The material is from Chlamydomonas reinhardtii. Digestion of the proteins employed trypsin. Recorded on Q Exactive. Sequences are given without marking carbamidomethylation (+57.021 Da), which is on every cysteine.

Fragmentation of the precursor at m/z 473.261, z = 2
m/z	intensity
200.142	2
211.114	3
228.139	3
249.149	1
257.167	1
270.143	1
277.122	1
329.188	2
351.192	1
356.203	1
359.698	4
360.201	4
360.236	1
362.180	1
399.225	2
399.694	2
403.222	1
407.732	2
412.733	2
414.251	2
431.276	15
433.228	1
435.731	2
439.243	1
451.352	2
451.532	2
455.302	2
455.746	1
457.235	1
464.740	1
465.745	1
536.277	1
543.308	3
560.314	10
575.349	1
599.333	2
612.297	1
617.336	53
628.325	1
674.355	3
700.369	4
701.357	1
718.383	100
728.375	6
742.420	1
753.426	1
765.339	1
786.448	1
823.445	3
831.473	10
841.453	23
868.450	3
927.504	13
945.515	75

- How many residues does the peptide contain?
  The peptide is 9 residues long.

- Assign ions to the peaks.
  360.236 -> y3, 431.276 -> y4, 560.314 -> y5, 617.336 -> y6, 718.383 -> y7, 359.698 -> y7^2, 831.473 -> y8, 329.188 -> b3, 414.251 -> y4-17, 599.333 -> y6-18, 700.369 -> y7-18, 701.357 -> y7-17, 407.732 -> y8-17^2, 200.142 -> a2, 464.740 -> precursor-17^2, 945.515 -> precursor

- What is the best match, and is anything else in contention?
  * NLTGEAGKR | 99%

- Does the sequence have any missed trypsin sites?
  Cleavage did not occur after K8; the total is 1.

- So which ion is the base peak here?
  The peak at m/z 718.383 belongs to y7, i.e. the last 7 residues (TGEAGKR), charge 1+.